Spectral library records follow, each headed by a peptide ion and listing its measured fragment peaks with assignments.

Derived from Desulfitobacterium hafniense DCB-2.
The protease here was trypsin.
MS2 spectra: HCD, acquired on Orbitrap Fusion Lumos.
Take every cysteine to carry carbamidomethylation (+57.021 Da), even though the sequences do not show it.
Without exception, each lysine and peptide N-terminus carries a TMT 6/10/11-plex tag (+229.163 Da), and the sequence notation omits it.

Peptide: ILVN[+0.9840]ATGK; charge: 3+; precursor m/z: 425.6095
456.341=100 (b2+),
433.300=95 (y2+),
343.256=87 (b1+),
230.171=60 (whole tag),
670.437=54 (b4+),
534.348=38 (y3+),
501.326=37,
376.278=33 (y1+),
315.261=31 (a1+),
572.363=30,
166.054=29,
555.410=24 (b3+),
110.072=14,
544.369=14,
414.293=13,
587.374=12 (y4-H2O+),
159.077=12 (int. TG),
428.346=10 (a2+),
702.401=9 (y5-H2O+),
372.246=8,
741.474=8 (b5+),
483.315=8,
554.352=7,
486.334=7,
544.333=7,
527.414=7 (a3+),
215.104=7 (int. VN[+0.9840]),
342.272=6,
149.027=6,
485.331=5,
473.331=5,
215.140=5,
605.385=4 (y4+),
685.447=4,
294.191=4 (y4-H2O++),
272.670=4,
141.067=4 (int. TG-H2O),
230.162=4,
516.337=4 (y3-H2O+),
178.250=4
Estimated confidence: firm

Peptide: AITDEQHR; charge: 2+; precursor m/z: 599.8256
178.252=100,
110.072=51 (immonium H),
569.281=39 (y4+),
175.120=36 (y1+),
230.171=32 (whole tag),
1041.515=25,
759.413=24 (b5+),
1043.529=24,
301.208=23 (b1+),
630.370=22 (b4+),
887.470=22 (b6+),
116.071=21,
440.239=19 (y3+),
1040.515=17,
273.213=14 (a1+),
776.440=13,
625.192=12,
525.477=12,
146.082=12,
253.676=12,
527.970=11,
1026.493=11,
145.498=11,
216.033=11,
246.136=11,
969.481=11,
500.218=10,
373.078=10,
631.487=10,
227.221=10,
514.483=10,
136.225=10,
386.533=9,
106.897=9,
155.680=9,
167.043=9,
175.145=9,
113.277=9,
134.592=9,
195.850=9
Estimated confidence: firm

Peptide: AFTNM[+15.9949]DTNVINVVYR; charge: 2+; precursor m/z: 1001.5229
970.023=100,
230.171=64 (whole tag),
301.209=57 (b1+),
1078.612=51,
1077.610=37 (y9+),
273.214=35 (a1+),
448.278=31 (b2+),
175.120=29 (y1+),
1781.909=23,
420.283=23 (a2+),
663.369=21 (b4+),
1076.525=20 (b8-CH4SO+),
861.434=19 (b6-CH4SO+),
549.326=19 (b3+),
977.564=19 (y8+ 13C),
976.561=18 (y8+),
635.374=18 (a4+),
1491.767=18,
1638.836=18,
1193.639=17 (y10+ 13C),
1780.909=16,
1390.719=15,
961.511=15,
1276.677=14,
321.157=14 (y2-NH3+),
1176.600=13 (b9-CH4SO+ 13C),
1192.636=12 (y10+),
1784.918=11,
1175.600=11 (b9-CH4SO+),
934.503=11,
1709.875=10,
338.184=9 (y2+),
437.253=9 (y3+),
763.446=9 (y6+),
807.425=8,
327.204=8 (int. NVI),
1018.579=8,
1032.570=8,
1017.577=8,
521.331=8 (a3+)
Estimated confidence: firm